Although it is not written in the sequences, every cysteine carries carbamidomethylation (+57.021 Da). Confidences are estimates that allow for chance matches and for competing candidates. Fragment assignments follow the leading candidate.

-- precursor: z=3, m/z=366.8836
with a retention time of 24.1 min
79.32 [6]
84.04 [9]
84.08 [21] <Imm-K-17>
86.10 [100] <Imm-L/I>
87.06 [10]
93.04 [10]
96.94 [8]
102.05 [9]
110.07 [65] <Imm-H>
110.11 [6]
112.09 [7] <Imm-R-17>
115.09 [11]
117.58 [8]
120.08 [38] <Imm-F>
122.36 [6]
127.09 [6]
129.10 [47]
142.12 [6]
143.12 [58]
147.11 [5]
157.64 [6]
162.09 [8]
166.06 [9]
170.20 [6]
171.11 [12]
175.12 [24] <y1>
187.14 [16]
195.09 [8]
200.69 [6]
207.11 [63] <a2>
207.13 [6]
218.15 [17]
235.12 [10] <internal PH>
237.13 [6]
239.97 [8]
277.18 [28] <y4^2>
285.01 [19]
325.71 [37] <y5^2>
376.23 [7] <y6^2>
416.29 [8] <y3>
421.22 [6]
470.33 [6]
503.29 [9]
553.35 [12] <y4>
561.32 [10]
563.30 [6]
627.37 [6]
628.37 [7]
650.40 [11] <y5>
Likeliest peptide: SFITPHLKR (99%)
Calculated mass: 1097.6346 Da
Precursor mass error: -5.1 ppm
Share of listed intensity explained: 53%
Organism: Nitrospira moscoviensis

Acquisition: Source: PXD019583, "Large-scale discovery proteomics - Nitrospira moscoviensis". Sample origin: Nitrospira moscoviensis. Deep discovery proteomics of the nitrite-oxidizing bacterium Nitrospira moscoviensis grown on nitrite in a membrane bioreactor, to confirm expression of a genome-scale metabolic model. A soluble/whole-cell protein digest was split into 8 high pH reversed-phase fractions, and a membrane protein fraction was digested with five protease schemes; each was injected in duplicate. Recorded for this sample: run type: fraction series; strain: M-1; genome: NZ_CP011801.1; material: cells; medium: NOB mineral salts medium with nitrite; setting: membrane bioreactor, steady state; extract: soluble protein fraction, high pH reversed-phase fractionated; fraction: high pH fraction 6. The peptides come from proteins digested with trypsin. Data acquired on Q Exactive.